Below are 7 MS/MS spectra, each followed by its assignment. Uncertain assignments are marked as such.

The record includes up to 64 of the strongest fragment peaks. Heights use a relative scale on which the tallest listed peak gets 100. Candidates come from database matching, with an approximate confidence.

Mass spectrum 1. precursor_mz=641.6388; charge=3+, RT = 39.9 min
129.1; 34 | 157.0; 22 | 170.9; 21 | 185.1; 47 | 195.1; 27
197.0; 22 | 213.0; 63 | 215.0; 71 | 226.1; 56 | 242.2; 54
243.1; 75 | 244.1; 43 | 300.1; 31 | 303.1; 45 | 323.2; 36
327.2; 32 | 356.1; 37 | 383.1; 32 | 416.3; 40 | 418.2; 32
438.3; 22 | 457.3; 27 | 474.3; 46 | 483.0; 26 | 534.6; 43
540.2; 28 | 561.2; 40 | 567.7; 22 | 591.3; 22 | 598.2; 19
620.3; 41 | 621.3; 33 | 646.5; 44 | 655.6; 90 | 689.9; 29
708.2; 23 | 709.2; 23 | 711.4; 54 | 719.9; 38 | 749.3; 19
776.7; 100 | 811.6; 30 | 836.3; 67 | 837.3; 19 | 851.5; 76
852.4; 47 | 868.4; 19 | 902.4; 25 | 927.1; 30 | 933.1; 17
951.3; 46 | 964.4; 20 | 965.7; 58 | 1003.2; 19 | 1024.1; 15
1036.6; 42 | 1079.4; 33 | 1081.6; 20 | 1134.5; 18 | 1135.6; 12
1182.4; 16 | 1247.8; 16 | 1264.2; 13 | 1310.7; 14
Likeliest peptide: AGLELETEDKSESDDRK selected as M+1
Probability: 0.99
Mods: none | Explained intensity: 30% | Backbone bonds with an ion: 11 of 16 | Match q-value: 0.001 | Protein: Anoctamin (ano5b, A0A8M2BGR8) | Protein's organism: Danio rerio | Residues the ladder does not order: A1-L3, T7-E8, S13-D14, R16-K17
Explained peaks: 303.1 y2 | 418.2 y3 | 620.3 y5 | 749.3 y6 | 836.3 y7 | 964.4 y8 | 483.0 y8++ | 1079.4 y9 | 540.2 y9++ | 655.6 y11++ | 719.9 y12++ | 776.7 y13++ | 561.2 y14+++ | 242.2 b3 | 129.1 b2 or y1-H2O | 837.3 y7 iso1

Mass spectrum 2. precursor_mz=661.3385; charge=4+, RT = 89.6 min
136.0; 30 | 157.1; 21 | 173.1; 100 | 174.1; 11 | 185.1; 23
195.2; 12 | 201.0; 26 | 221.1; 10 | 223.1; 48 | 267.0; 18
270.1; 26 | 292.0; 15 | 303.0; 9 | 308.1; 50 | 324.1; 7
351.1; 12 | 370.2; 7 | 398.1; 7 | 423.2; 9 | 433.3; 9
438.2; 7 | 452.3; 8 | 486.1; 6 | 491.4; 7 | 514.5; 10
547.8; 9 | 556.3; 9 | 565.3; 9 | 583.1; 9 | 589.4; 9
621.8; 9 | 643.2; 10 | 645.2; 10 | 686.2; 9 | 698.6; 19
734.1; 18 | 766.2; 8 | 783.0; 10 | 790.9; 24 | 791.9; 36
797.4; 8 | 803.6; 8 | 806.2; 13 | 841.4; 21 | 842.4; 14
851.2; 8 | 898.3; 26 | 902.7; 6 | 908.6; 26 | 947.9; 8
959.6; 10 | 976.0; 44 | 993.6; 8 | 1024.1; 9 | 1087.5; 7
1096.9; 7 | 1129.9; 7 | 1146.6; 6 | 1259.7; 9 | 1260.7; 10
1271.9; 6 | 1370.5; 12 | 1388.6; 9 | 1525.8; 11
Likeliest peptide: SLSYGAIGVIVGHELTHGFDNN(deam)GRK
Probability: 0.70
Not ruled out: SLSYGAIGVIVGHELTHGFDN(deam)NGRK, probability 0.25
The doubt is over which residue is modified.
Protein: Phosphate-regulating neutral endopeptidase PHEX isoform X1 (phex, A0AC58IPQ3) | Protein's organism: Danio rerio
Explained peaks for the leading candidate: 589.4 y5 | 851.2 y7 | 908.6 y8 | 1146.6 y10 | 1259.7 y11 | 1388.6 y12 | 1525.8 y13 | 791.9 y14++ | 841.4 y15++ | 898.3 y16++ | 947.9 y17++ | 976.0 y18++ | 1096.9 y21++ | 201.0 b2 | 783.0 y14-H2O++ | 1087.5 y21-H2O++ | 270.1 b3-H2O | 433.3 b4-H2O | 491.4 b5-NH3 | 173.1 a2 | 423.2 a4 | 136.0 immonium Y

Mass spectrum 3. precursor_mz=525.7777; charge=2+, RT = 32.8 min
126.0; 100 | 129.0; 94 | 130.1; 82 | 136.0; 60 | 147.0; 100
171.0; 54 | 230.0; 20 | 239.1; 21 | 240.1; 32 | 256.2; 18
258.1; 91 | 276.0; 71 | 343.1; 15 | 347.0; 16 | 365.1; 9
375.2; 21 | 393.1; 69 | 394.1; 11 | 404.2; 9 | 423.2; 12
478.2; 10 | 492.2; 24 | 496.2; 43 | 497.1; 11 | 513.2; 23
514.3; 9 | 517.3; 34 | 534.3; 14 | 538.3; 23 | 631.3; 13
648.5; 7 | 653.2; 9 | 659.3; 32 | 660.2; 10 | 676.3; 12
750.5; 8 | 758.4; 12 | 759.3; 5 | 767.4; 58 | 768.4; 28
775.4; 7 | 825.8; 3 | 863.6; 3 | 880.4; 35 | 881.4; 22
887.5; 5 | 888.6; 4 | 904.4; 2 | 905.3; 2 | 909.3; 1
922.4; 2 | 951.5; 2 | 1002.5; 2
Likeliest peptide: (ac)-KINDYVEK
Probability: 0.90
Mods: acetylation on the N-terminus | Explained intensity: 49% | Backbone bonds with an ion: 7 of 7 | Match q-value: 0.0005 | Protein: Alpha-1-antiproteinase (SERPINA1, P34955) | Protein's organism: Bos taurus | Residues the ladder does not order: none
Explained peaks: 147.0 y1 | 276.0 y2 | 375.2 y3 | 538.3 y4 | 653.2 y5 | 767.4 y6 | 880.4 y7 | 171.0 b1 | 513.2 b4 | 676.3 b5 | 775.4 b6 | 904.4 b7 | 129.0 y1-H2O | 758.4 b6-NH3 | 887.5 b7-NH3 | 256.2 a2 | 648.5 a5 | 136.0 immonium Y | 514.3 b4 iso1 | 759.3 b6-NH3 iso1 | 768.4 y6 iso1 | 881.4 y7 iso1 | 888.6 b7-NH3 iso1

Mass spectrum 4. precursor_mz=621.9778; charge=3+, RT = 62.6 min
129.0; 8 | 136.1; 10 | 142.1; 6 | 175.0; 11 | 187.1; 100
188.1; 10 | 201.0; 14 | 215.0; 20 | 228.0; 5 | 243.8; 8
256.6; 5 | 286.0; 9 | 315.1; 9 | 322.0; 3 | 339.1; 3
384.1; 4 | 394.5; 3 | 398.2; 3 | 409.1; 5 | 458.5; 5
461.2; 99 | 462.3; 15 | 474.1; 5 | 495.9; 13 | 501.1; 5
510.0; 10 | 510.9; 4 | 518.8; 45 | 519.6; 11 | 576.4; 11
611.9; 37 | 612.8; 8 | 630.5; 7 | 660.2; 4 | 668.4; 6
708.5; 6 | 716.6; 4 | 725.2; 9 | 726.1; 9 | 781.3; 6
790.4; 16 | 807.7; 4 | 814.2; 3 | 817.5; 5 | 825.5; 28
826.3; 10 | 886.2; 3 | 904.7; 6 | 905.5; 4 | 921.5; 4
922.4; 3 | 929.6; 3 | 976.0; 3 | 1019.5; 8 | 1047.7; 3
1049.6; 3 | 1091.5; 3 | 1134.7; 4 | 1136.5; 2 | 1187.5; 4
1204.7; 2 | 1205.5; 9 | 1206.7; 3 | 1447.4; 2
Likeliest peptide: TLAENIADN(deam)GGIRESFR
Probability: 0.98
Mods: deamidation on N9 | Explained intensity: 59% | Backbone bonds with an ion: 11 of 16 | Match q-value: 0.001 | Protein: Phosphate-regulating neutral endopeptidase PHEX isoform X1 (phex, A0AC58IPQ3) | Protein's organism: Danio rerio | Residues the ladder does not order: T1-L2, G10-E14
Explained peaks: 175.0 y1 | 322.0 y2 | 409.1 y3 | 921.5 y8 | 461.2 y8++ | 518.8 y9++ | 576.4 y10++ | 611.9 y11++ | 668.4 y12++ | 725.2 y13++ | 825.5 y15++ | 215.0 b2 | 286.0 b3 | 1205.5 y11-NH3 | 187.1 a2 | 510.0 y9-H2O++ or y9-NH3++ | 1206.7 y11-NH3 iso1

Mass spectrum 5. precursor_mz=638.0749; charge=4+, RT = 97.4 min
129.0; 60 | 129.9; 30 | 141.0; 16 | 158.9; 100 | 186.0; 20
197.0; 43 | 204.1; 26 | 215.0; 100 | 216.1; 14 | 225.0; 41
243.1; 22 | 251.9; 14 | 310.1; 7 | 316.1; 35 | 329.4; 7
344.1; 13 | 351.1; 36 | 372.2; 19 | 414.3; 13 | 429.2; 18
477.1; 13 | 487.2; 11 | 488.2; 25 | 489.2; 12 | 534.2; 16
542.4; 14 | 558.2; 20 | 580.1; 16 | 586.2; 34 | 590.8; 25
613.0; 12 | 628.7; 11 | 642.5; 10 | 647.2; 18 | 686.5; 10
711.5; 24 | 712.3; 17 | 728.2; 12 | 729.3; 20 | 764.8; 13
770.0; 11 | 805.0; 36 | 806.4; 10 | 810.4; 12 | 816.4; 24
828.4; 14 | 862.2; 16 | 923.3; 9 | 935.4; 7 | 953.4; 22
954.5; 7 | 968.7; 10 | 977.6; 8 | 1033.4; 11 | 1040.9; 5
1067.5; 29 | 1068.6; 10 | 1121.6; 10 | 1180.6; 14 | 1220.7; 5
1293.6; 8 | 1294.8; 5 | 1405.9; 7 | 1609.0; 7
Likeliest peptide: (ac)-TVGGKEDVIWELLNHAQEHFGK
Probability: 0.90
Mods: acetylation on the N-terminus | Explained intensity: 60% | Backbone bonds with an ion: 14 of 21 | Protein: Serotransferrin (TF, Q29443) | Protein's organism: Bos taurus | Residues the ladder does not order: T1-V2, G3-K5, W10-E11, A16-E18, G21-K22
Explained peaks: 204.1 y2 | 351.1 y3 | 488.2 y4 | 816.4 y7 | 953.4 y8 | 477.1 y8++ | 1067.5 y9 | 534.2 y9++ | 1180.6 y10 | 590.8 y10++ | 1293.6 y11 | 647.2 y11++ | 805.0 y13++ | 968.7 y16++ | 1033.4 y17++ | 770.0 y20+++ | 243.1 b2 | 729.3 b7 | 828.4 b8 | 628.7 b11++ | 129.0 y1-H2O | 186.0 y2-H2O | 935.4 y8-H2O | 225.0 b2-H2O | 810.4 b8-H2O | 215.0 a2 | 158.9 immonium W | 954.5 y8 iso1 | 1068.6 y9 iso1 | 1294.8 y11 iso1

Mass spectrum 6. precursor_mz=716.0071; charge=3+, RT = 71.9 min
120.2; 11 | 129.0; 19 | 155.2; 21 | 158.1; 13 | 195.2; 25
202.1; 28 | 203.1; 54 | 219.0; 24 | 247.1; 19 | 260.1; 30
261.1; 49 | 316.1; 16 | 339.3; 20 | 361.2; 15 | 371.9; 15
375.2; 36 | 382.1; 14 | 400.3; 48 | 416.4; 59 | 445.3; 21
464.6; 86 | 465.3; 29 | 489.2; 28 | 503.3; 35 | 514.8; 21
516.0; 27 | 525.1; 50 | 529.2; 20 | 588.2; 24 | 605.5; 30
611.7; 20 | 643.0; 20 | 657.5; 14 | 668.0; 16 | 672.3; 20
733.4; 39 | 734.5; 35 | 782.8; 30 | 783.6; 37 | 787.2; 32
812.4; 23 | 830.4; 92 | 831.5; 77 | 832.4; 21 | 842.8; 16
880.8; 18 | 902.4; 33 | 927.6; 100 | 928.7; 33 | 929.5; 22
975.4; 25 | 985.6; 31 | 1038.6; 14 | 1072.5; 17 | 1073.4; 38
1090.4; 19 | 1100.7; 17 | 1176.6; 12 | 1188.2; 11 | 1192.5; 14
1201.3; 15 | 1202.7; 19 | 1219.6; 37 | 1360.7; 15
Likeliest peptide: (+26)-DFVHFDDTSEPPTETVRK
Probability: 0.50
Explained peaks: 503.3 y4 | 733.4 y6 | 830.4 y7 | 927.6 y8 | 529.2 y9++ | 382.1 y10+++ | 525.1 b4 | 672.3 b5 | 787.2 b6 | 902.4 b7 | 1090.4 b9 | 1219.6 b10 | 129.0 y1-H2O | 812.4 y7-H2O | 1038.6 y9-H2O | 261.1 a2 | 975.4 a8 | 120.2 immonium F | 928.7 y8 iso1

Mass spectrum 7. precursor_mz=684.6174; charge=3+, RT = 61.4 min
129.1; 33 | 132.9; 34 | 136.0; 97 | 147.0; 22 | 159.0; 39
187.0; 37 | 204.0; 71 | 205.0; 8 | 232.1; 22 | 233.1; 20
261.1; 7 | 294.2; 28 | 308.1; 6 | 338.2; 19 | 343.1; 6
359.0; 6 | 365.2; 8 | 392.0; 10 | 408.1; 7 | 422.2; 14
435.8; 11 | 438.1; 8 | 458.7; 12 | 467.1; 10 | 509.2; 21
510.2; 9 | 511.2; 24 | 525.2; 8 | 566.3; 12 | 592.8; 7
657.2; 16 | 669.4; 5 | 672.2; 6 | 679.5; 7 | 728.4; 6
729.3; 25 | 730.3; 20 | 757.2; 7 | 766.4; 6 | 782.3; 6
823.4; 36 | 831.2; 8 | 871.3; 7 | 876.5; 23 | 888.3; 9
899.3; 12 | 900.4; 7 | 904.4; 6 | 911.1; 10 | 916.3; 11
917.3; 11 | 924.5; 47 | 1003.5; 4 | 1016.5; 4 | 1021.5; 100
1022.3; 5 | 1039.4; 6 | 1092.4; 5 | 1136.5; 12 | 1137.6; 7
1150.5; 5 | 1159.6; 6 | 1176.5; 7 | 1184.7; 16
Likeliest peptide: C(cam)AC(cam)SNH(cam)EPYFGYSGAFK
Probability: 0.60
Not ruled out: C(cam)AC(cam)SNHE(cam)PYFGYSGAFK, probability 0.15
The doubt is over which residue is modified.
Explained peaks for the leading candidate: 147.0 y1 | 294.2 y2 | 365.2 y3 | 422.2 y4 | 509.2 y5 | 672.2 y6 | 729.3 y7 | 876.5 y8 | 1039.4 y9 | 1136.5 y10 | 525.2 y13+++ | 911.1 y15++ | 232.1 b2 | 392.0 b3 | 916.3 b7 | 458.7 b7++ | 1176.5 b9 | 129.1 y1-H2O | 511.2 y9-H2O++ | 899.3 b7-NH3 | 132.9 a1 | 204.0 a2 | 888.3 a7 | 136.0 immonium Y | 510.2 y5 iso1 | 900.4 b7-NH3 iso1 | 1137.6 y10 iso1

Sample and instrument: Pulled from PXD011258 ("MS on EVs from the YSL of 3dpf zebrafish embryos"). Taxon: Danio rerio. Digestion was done with trypsin. Measured on LTQ Orbitrap (HCD). MS2 resolution: low (0.5 m/z tolerance).